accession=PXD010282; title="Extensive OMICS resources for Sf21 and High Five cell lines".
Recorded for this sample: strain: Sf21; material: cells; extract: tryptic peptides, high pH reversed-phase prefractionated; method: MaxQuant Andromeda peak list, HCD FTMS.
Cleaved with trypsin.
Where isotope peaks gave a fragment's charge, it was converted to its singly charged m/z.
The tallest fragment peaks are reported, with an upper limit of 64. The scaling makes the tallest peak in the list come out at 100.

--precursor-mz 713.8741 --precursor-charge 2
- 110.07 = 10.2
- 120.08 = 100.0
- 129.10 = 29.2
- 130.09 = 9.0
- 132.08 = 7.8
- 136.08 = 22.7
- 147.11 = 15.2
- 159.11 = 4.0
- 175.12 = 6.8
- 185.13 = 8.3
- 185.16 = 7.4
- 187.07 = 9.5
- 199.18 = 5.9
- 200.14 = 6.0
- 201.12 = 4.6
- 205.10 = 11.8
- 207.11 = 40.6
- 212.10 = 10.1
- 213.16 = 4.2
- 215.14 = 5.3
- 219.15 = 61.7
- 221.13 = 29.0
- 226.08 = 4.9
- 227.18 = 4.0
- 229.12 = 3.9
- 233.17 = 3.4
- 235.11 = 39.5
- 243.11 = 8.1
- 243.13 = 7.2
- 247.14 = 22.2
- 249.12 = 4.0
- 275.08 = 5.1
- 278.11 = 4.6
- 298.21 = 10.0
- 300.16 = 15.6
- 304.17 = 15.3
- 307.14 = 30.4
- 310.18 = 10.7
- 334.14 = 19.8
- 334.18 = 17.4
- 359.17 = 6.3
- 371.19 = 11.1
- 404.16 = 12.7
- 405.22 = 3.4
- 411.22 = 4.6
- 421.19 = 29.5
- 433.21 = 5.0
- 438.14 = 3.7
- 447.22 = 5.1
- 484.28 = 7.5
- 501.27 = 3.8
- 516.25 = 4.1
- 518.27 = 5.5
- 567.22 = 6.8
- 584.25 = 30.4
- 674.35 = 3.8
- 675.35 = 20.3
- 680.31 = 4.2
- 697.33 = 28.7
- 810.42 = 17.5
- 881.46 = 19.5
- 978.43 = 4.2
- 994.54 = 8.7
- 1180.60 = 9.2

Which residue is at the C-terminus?
Lysine, i.e. K.

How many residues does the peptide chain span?
The peptide has 12 residues.

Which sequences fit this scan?
VFGELAILYNC[Carbamidomethyl]K [99%]

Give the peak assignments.
ion	m/z
y1	147.11
y2	307.14
y3	421.19
y4	584.25
y5	697.33
y6	810.42
y7	881.46
y8	994.54
y10	1180.60
b2	247.14
b3	304.17
b4	433.21
y1-H2O	129.10
y1-NH3	130.09
y3-NH3	404.16
y4-NH3	567.22
y5-NH3	680.31
a2	219.15
int. LA	185.13
int. GE	187.07
int. IL-CO	199.18
int. FG	205.10
int. EL-CO	215.14
int. IL	227.18
int. EL	243.13
int. NC[Carbamidomethyl]	275.08
int. YN	278.11
int. LAI	298.21
int. GEL	300.16
int. FGE	334.14
int. GELA	371.19
int. YNC[Carbamidomethyl]	438.14
int. FGEL	447.22
immonium F	120.08
immonium Y	136.08

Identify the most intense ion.
You are looking at immonium F at m/z 120.08, which corresponds to the immonium ion of phenylalanine.

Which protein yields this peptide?
cGMP-dependent protein kinase (LOC118272099, A0A2H1W9X7, Spodoptera frugiperda), residues 557 to 568 (not unique: other genes encoding it, 2).